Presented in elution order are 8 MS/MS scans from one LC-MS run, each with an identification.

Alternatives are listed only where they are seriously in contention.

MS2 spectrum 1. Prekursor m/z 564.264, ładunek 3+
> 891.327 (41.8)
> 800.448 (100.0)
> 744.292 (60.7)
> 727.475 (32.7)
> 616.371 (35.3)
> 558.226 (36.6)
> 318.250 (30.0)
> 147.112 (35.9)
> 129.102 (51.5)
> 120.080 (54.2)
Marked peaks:
mz,ion
147.112,y(1)
800.448,y(7)
558.226,b(5)
744.292,b(7)
891.327,b(8)
129.102,y(1)-H2O
120.080,F immonium
Peptide: ADSHFADM[Oxidation]PSLQVEK
ID confidence: fairly confident
Other candidates: none in contention

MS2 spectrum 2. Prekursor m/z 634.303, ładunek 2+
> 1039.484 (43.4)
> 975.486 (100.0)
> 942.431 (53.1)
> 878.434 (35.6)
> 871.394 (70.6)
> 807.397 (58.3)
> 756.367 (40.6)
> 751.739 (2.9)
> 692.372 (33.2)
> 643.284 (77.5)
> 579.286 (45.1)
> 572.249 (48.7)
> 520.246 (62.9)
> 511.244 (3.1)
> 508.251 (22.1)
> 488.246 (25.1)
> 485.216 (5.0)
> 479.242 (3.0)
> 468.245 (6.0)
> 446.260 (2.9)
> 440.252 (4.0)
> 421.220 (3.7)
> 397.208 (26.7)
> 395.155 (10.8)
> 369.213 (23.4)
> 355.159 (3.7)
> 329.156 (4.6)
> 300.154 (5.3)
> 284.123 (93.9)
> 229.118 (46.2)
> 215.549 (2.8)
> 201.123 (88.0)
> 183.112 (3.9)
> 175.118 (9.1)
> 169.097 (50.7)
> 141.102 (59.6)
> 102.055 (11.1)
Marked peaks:
mz,ion
175.118,y(1)
485.216,y(3)
572.249,y(4)
643.284,y(5)
756.367,y(6)
871.394,y(7)
942.431,y(8)
1039.484,y(9)
520.246,y(9)²⁺
229.118,b(2)
397.208,b(4)
421.220,y(3)-CH4SO
508.251,y(4)-CH4SO
579.286,y(5)-CH4SO
692.372,y(6)-CH4SO
807.397,y(7)-CH4SO
878.434,y(8)-CH4SO
975.486,y(9)-CH4SO
488.246,y(9)-CH4SO²⁺
511.244,y(9)-H2O²⁺
201.123,a(2)
369.213,a(4)
141.102,int(PA-CO)
169.097,int(PA)
284.123,int(PAD)
300.154,int(ADL)
468.245,int(PADLA)
102.055,E immonium
Peptide: VEPADLASYM[Oxidation]R
ID confidence: confident
Other candidates: none in contention

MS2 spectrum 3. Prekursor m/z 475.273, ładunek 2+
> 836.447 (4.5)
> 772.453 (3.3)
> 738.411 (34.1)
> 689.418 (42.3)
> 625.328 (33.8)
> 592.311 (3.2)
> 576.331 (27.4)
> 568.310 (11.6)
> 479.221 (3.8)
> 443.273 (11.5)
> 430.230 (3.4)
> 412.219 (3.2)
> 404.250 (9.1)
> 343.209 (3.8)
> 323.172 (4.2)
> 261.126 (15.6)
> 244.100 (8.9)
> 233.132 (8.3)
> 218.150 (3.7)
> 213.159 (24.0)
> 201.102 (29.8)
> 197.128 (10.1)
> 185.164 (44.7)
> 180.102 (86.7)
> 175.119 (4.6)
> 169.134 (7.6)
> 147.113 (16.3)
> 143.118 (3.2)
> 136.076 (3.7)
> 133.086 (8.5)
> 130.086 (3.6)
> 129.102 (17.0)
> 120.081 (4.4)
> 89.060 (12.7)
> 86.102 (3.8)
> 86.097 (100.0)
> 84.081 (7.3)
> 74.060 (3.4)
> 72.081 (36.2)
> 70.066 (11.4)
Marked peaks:
mz,ion
147.113,y(1)
404.250,y(4)
576.331,y(6)
689.418,y(7)
836.447,y(8)
261.126,b(2)
129.102,y(1)-H2O
130.086,y(1)-NH3
772.453,y(8)-CH4SO
197.128,b(2)-CH4SO
233.132,a(2)
443.273,prec-CH4SO²⁺
74.060,T immonium
84.081,K-NH3 immonium
86.097,L/I immonium
Peptide: LM[Oxidation]ITAGSLK
ID confidence: confident
Other candidates: none in contention

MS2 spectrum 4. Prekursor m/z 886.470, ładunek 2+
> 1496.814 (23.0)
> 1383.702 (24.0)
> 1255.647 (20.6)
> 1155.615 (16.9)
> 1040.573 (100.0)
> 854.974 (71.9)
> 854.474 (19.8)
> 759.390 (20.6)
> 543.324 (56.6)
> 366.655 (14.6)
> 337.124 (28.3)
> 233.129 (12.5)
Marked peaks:
mz,ion
543.324,y(5)
759.390,y(7)
1040.573,y(10)
1255.647,y(12)
1496.814,y(15)
1383.702,b(14)
854.474,prec-CH4SO²⁺
Peptide: KM[Oxidation]IGATNPLASEPGTIR
ID confidence: fairly confident
Other candidates: none in contention

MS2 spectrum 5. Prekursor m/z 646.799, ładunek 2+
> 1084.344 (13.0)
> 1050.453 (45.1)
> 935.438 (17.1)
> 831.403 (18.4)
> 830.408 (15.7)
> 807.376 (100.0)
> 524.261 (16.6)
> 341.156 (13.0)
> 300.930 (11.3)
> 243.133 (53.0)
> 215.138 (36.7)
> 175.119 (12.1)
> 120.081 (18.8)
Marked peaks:
mz,ion
175.119,y(1)
524.261,y(3)
807.376,y(6)
935.438,y(7)
1050.453,y(8)
243.133,b(2)
215.138,a(2)
Peptide: IEDQPADWYR
ID confidence: confident
Other candidates: none in contention

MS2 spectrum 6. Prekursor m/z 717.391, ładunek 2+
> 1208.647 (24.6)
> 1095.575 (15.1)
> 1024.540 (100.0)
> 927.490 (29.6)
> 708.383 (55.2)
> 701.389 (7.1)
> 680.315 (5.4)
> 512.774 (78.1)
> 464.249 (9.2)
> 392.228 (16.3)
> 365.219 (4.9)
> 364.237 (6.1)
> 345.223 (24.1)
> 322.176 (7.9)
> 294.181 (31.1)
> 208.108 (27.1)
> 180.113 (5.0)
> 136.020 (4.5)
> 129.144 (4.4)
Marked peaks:
mz,ion
345.223,y(3)
701.389,y(7)
927.490,y(9)
464.249,y(9)²⁺
1024.540,y(10)
512.774,y(10)²⁺
1095.575,y(11)
1208.647,y(12)
208.108,b(2)-H2O
322.176,b(3)-NH3
392.228,b(4)-H2O
708.383,prec-H2O²⁺
Peptide: QPLAPPELAGDLGR
ID confidence: fairly confident
Other candidates: none in contention

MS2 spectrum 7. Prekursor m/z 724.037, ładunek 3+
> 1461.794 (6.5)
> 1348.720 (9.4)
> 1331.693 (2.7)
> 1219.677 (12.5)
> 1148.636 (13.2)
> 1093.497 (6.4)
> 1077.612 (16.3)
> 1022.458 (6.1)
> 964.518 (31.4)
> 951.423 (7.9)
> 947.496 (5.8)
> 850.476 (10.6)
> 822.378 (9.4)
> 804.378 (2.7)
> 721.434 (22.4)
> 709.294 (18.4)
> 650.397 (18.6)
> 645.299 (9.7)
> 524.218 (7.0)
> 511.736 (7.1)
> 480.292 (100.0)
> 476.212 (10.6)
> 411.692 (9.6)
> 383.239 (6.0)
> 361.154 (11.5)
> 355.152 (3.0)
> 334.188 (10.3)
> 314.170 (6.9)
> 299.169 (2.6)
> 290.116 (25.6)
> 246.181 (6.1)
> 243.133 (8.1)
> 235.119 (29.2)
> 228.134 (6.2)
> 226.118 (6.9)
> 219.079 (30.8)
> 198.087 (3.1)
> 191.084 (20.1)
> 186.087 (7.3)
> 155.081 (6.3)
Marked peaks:
mz,ion
246.181,y(2)
383.239,y(3)
480.292,y(4)
650.397,y(6)
721.434,y(7)
850.476,y(8)
964.518,y(9)
1077.612,y(10)
1148.636,y(11)
1219.677,y(12)
1348.720,y(13)
1461.794,y(14)
219.079,b(2)
290.116,b(3)
361.154,b(4)
524.218,b(5)
709.294,b(7)
822.378,b(8)
951.423,b(9)
1022.458,b(10)
1093.497,b(11)
947.496,y(9)-NH3
1331.693,y(13)-NH3
155.081,b(2)-CH4SO
226.118,b(3)-CH4SO
645.299,b(7)-CH4SO
191.084,a(2)
186.087,int(GQ)
228.134,int(LN)
235.119,int(PH)
243.133,int(LE)
299.169,int(GQL)
314.170,int(LEA)
334.188,int(PHV)
Peptide: M[Oxidation]AAAYGQLEAALNEAGIPHVK
ID confidence: confident
Other candidates: none in contention

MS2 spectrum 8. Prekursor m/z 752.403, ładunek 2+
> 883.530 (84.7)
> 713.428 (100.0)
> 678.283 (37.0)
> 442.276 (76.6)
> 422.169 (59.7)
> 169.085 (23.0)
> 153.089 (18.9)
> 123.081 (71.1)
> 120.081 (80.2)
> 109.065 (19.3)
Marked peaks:
mz,ion
442.276,y(4)
713.428,y(7)
883.530,y(9)
422.169,b(3)
678.283,b(6)
120.081,F immonium
Peptide: [Gln->pyro-Glu]-QYFAQGISALPGLR
ID confidence: fairly confident
Other candidates: none in contention

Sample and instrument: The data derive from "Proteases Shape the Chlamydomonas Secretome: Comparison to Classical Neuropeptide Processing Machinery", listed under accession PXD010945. The biological material was derived from Chlamydomonas reinhardtii. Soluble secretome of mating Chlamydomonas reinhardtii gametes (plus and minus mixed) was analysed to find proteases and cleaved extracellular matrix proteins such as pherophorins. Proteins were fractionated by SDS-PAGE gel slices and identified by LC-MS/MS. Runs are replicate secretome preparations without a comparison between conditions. The sample: material: soluble secretome of mating gametes; extract: SDS-PAGE gel slice, tryptic digest. enzyme=trypsin. Note that the instrument was Orbitrap Fusion.